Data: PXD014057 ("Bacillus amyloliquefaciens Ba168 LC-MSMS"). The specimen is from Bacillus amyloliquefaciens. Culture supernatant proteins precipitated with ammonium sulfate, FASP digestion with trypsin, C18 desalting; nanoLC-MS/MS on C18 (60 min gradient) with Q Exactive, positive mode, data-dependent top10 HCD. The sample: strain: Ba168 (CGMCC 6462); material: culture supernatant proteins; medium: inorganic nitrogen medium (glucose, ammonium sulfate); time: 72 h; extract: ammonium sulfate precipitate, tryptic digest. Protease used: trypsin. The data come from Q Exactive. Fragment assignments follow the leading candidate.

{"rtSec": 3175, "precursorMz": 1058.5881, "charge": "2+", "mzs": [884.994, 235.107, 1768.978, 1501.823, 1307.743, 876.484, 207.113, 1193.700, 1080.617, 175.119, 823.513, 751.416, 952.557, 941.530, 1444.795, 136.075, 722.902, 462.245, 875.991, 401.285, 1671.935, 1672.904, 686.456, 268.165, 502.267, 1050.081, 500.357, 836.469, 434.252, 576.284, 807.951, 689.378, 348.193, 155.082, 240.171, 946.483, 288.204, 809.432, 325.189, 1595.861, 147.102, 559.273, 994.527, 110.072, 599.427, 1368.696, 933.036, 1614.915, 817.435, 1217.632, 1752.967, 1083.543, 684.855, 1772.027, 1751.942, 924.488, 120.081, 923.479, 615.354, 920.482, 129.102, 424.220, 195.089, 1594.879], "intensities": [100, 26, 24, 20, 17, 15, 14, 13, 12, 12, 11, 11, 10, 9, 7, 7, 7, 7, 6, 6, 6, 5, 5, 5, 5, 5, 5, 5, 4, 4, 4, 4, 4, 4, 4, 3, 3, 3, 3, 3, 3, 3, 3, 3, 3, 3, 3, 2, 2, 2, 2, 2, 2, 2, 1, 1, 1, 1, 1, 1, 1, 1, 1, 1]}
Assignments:
884.99  y16++
235.11  b2+
1768.98  y16+
1501.82  y13+
1307.74  y11+
876.48  y16-NH3++
207.11  a2+
1193.70  y10+
1080.62  y9+
175.12  y1+
823.51  y7+
751.42  y13++
952.56  y8+
941.53  y17++
1444.80  y12+
136.08  Y immonium
722.90  y12++
462.25  b9++
875.99  y16-H2O++
401.29  y3+
1671.94  y15+
686.46  y6+
268.17  int. IPG
502.27  b5+
1050.08  precursor-NH3++
500.36  y4+
836.47  y15++
807.95  y14++
348.19  b3+
155.08  int. PG
288.20  y2+
809.43  b8+
325.19  int. PGIG
110.07  H immonium
599.43  y5+
933.04  y17-NH3++
1614.92  y14+
1751.94  y16-NH3+
924.49  b9+ isotope
923.48  b9+
615.35  b6+
195.09  int. GH
Rank 1: AYIPGIGHNLQEHSVVLIR
Estimated confidence: 99%
Elemental formula: C96H154N28O26; Mass error: +1.3 ppm; Bonds covered: 17 of 18; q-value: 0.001; Species: Bacillus amyloliquefaciens; Neutral mass: 2115.162 Da; Peptide ends: one end was not made by the enzyme; Order taken from the database: A1-Y2